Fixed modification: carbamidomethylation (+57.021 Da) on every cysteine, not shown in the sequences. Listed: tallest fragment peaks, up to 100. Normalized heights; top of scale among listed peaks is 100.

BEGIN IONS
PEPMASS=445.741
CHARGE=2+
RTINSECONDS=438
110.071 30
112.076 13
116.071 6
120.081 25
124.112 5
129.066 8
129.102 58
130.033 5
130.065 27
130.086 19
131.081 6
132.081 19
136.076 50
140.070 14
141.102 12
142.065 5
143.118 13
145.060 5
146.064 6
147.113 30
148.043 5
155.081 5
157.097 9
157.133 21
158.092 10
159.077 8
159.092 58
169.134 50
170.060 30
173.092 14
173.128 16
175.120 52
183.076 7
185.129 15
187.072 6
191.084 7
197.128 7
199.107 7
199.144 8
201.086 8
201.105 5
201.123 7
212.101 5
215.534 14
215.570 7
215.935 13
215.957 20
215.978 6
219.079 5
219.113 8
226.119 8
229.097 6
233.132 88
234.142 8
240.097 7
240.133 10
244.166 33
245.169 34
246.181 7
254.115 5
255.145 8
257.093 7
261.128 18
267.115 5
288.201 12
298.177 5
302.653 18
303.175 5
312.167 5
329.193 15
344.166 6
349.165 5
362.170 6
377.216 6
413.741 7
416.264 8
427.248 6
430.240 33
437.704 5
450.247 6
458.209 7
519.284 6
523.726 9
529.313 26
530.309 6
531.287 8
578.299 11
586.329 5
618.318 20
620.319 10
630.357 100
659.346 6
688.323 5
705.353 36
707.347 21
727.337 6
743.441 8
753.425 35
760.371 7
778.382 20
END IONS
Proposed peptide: M[Oxidation]ITVTGPR (confidence 0.99)
Monoisotopic mass: 889.4691 Da
Intensity explained: 26%
Backbone bonds with an ion: 6 of 7
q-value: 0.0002
From protein: Large ribosomal subunit protein uL6 alpha-beta domain-containing protein (LOC100845011, I1H1Z7)
Observed mass: 889.467 Da
Order not fixed by the main ion series: G6-P7
Peaks accounted for: 630.36 y_6; 233.13 a_2; 175.12 y_1; 430.24 y_4; 529.31 y_5; 261.13 b_2; 329.19 y_3; 158.09 y_1-NH3; 743.44 y_7; 255.15 y_2-NH3; 413.74 p-CH4SO^2; 197.13 b_2-CH4SO; 362.17 b_3; 344.17 b_3-H2O; 312.17 y_3-NH3; 298.18 b_3-CH4SO

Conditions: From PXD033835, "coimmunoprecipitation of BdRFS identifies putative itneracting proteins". The analysed material came from Brachypodium distachyon. Recorded for this sample: material: leaf; health: healthy; extract: co-immunoprecipitation eluate, in-gel trypsin digest. Digestion enzyme: trypsin. Data were collected with HCD fragmentation on Q Exactive HF.